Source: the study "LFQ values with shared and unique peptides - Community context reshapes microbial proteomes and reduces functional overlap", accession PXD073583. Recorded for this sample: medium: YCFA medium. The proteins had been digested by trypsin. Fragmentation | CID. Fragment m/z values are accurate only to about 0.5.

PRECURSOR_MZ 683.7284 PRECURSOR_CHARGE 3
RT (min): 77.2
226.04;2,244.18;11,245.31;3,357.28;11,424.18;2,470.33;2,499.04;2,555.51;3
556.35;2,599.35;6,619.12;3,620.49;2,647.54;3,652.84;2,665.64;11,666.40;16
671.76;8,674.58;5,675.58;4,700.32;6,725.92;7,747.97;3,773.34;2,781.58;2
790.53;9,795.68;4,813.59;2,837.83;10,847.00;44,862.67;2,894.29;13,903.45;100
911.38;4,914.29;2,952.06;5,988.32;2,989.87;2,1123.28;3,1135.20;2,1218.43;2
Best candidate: INTILQSAFFTITEIIPK
Confidence: 99%
PTMs: none
Cleavages seen: 8 of 17
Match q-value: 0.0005
Assigned peaks:
226.04;2 = ?,244.18;11 = y2,245.31;3 = ?,357.28;11 = y3,424.18;2 = b4-18,470.33;2 = y4,499.04;2 = ?,555.51;3 = b5
556.35;2 = ?,599.35;6 = y5,619.12;3 = b11^2,620.49;2 = ?,647.54;3 = ?,652.84;2 = ?,665.64;11 = ?,666.40;16 = b6-17 or b12-18^2
671.76;8 = ?,674.58;5 = ?,675.58;4 = ?,700.32;6 = y6,725.92;7 = b13^2,747.97;3 = y13^2,773.34;2 = ?,781.58;2 = ?
790.53;9 = b14^2,795.68;4 = ?,813.59;2 = y7,837.83;10 = b15-18^2,847.00;44 = b15^2,862.67;2 = ?,894.29;13 = ?,903.45;100 = b16^2
911.38;4 = ?,914.29;2 = ?,952.06;5 = b17^2,988.32;2 = ?,989.87;2 = ?,1123.28;3 = ?,1135.20;2 = ?,1218.43;2 = ?